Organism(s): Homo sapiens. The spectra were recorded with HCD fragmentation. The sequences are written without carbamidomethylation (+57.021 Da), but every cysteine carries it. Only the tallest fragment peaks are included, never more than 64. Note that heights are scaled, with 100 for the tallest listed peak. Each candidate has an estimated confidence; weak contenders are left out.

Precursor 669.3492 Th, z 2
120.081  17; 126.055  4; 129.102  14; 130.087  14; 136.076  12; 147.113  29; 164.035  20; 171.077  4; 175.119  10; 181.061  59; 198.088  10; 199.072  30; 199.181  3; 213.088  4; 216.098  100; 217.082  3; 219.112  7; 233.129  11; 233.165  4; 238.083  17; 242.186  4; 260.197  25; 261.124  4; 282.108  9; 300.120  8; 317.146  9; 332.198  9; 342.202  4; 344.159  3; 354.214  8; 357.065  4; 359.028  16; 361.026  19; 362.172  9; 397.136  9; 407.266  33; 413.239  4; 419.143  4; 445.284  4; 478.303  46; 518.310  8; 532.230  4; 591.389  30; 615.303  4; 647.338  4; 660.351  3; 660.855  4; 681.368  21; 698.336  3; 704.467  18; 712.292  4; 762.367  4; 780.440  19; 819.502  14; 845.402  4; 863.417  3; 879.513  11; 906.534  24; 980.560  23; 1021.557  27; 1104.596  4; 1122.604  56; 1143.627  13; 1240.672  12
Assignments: 216.098 is b2; 1122.604 is y10; 478.303 is y4; 407.266 is y3; 199.072 is b2-NH3; 591.389 is y5; 147.113 is y1; 1021.557 is y9; 260.197 is y2; 906.534 is y8; 704.467 is y6; 120.081 is F immonium; 129.102 is y1-H2O; 819.502 is y7; 130.087 is y1-NH3; 198.088 is b2-H2O; 317.146 is b3; 332.198 is internal IAF; 300.120 is b3-NH3; 219.112 is internal AF; 660.855 is prec-H2O^2+i; 413.239 is internal DIIA; 445.284 is internal IIAF; 242.186 is y2-H2O; 419.143 is internal TDSD; 342.202 is internal DII; 1104.596 is y10-H2O; 217.082 is internal TD; 660.351 is prec-H2O^2
Top hit: SQTDSDIIAFIK (99%)
Elemental formula: C59H96N14O21 | Matched intensity: 60% | Bond coverage: 10 of 11 | Organism: Homo sapiens | Observed mass: 1336.684 Da